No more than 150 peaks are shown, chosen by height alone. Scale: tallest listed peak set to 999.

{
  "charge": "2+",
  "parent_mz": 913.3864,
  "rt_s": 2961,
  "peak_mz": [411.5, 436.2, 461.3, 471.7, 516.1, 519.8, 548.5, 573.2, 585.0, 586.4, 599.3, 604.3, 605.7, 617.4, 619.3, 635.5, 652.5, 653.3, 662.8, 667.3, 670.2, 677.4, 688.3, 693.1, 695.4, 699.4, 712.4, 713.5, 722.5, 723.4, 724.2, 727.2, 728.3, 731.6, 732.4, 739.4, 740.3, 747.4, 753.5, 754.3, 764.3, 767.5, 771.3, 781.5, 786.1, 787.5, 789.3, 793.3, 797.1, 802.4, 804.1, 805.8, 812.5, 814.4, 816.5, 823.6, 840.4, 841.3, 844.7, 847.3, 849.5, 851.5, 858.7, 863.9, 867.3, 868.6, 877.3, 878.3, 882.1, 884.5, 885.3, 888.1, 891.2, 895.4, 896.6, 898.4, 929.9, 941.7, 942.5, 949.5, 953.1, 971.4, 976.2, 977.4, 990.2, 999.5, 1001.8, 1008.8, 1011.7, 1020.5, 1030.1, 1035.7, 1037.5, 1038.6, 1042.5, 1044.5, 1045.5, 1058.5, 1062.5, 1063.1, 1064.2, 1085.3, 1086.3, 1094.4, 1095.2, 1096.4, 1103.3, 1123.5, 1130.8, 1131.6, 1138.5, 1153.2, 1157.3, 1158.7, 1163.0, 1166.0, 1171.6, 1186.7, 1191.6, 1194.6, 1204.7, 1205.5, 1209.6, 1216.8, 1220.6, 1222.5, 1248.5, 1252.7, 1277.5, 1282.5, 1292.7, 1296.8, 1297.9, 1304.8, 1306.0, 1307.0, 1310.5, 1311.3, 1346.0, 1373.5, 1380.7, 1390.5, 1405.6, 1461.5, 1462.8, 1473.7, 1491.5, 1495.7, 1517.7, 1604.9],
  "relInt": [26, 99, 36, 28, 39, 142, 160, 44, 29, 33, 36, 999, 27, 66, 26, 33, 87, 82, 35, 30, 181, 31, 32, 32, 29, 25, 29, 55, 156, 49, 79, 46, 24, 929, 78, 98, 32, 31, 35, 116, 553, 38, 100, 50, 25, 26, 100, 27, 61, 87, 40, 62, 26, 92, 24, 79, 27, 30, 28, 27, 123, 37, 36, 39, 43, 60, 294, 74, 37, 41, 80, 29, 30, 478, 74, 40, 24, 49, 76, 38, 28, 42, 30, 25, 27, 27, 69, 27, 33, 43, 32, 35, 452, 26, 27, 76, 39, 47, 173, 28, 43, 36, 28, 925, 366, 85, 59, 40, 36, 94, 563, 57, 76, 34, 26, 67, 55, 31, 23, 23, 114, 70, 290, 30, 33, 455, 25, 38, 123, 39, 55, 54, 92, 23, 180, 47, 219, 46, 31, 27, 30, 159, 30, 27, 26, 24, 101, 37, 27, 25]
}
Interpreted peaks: 436.2 y3+; 516.1 b5+; 599.3 b6-H2O+; 604.3 y5+; 670.2 b7-H2O+; 688.3 b7+; 739.4 y13-H2O++; 764.3 y6+; 771.3 b8-H2O+; 789.3 b8+; 877.3 y7+; 878.3 y7+ isotope; 949.5 b9+; 1037.5 y8+; 1038.6 y8+ isotope; 1062.5 b10+; 1138.5 y9+; 1209.6 y10+; 1222.5 b11+; 1310.5 y11+; 1311.3 y11+ isotope; 1373.5 b13-NH3+; 1390.5 b13+; 1473.7 b14-H2O+; 1491.5 b14+
Best match: [Carbamidomethyl]-SADGQTATC[Carbamidomethyl]LC[Carbamidomethyl]PATC[Carbamidomethyl]R
Match confidence: 70%
Other candidates: another sequence or form 30%

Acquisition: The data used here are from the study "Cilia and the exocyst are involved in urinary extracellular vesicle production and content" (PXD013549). Species sampled: Canis lupus familiaris. Recorded for this sample: strain: MDCK; material: extracellular vesicles from conditioned medium; medium: MEM with 5% exosome-depleted FBS; extract: ultracentrifugation pellet, tryptic digest. Proteolysis: trypsin. Which instrument? LTQ Orbitrap Elite. Fragments were measured at unit resolution, so match them within 0.5 m/z.